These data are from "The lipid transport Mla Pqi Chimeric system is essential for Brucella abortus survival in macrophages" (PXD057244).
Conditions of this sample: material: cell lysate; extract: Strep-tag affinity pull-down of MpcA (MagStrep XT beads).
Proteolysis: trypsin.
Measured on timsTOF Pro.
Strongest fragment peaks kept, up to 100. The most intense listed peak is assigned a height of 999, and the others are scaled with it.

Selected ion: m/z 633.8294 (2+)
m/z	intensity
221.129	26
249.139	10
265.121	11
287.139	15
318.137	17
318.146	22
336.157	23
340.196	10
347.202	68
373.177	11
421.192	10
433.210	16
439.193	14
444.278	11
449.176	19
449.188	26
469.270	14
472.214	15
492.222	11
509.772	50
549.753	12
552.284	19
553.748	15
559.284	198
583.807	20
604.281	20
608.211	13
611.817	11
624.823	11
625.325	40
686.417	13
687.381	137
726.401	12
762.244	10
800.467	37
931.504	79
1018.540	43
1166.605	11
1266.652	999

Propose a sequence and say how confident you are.
TFSMIKPDATR 99%

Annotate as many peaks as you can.
347.202 (y3), 559.284 (y5), 687.381 (y6), 800.467 (y7), 931.504 (y8), 1018.540 (y9), 509.772 (y9^2), 336.157 (b3), 318.146 (b3-H2O), 449.188 (b4-H2O), 221.129 (a2), 624.823 (p-H2O^2), 625.325 (p-NH3^2), 1266.652 (p)

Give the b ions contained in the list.
b3.

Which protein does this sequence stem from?
Nucleoside diphosphate kinase (ndk, Q57E46), residues 6 to 16.